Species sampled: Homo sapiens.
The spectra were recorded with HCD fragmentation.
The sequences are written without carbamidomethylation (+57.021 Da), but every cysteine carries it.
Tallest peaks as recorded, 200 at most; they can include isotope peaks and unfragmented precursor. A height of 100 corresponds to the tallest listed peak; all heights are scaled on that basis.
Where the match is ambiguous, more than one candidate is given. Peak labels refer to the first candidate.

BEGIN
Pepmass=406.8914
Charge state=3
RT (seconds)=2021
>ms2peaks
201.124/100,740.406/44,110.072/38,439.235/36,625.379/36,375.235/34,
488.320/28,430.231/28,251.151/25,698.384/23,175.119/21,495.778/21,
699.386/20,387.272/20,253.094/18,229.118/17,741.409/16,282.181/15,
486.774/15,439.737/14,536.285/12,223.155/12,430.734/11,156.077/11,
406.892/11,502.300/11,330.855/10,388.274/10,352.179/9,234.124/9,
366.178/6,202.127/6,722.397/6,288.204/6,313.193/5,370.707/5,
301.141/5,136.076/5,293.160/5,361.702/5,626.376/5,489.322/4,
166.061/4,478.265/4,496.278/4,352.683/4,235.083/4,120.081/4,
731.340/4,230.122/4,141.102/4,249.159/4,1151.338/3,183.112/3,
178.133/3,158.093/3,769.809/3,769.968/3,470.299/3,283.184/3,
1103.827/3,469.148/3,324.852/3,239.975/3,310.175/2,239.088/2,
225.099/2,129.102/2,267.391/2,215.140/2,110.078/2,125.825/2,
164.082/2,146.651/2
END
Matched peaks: 110.072 = imm. H; 158.093 = y1-NH3; 175.119 = y1; 201.124 = a2; 202.127 = a2 M+1; 215.140 = internal-LT; 223.155 = internal-LH-CO; 225.099 = internal-HN(deam)-CO; 229.118 = b2; 230.122 = b2 M+1; 251.151 = internal-LH; 253.094 = internal-HN(deam); 293.160 = y7+++; 313.193 = y5++; 330.855 = y8+++; 361.702 = y6-H2O++; 366.178 = b6++; 370.707 = y6++; 375.235 = y3; 406.892 = p+++; 430.231 = y7-H2O++; 430.734 = y7-H2O++ M+1; 439.235 = y7++; 439.737 = y7++ M+1; 486.774 = y8-H2O++; 488.320 = y4; 489.322 = y4 M+1; 495.778 = y8++; 496.278 = y8++ M+1; 625.379 = y5; 626.376 = y5 M+1; 722.397 = y6-H2O; 740.406 = y6; 741.409 = y6 M+1
Proposed sequence: DLLHN(deam)HLTVR
ID confidence: 0.99
Chemical formula: C53H87N17O16; Monoisotopic mass: 1217.6517 Da; Precursor error: +0.6 ppm; Backbone bonds with an ion: 7 of 9; Source protein: Synaptotagmin-17 (SYT17, Q9BSW7); Protein's organism: Homo sapiens; Precursor neutral mass: 1217.652 Da; Residues whose order the peaks leave open: D1-L2, T8-V9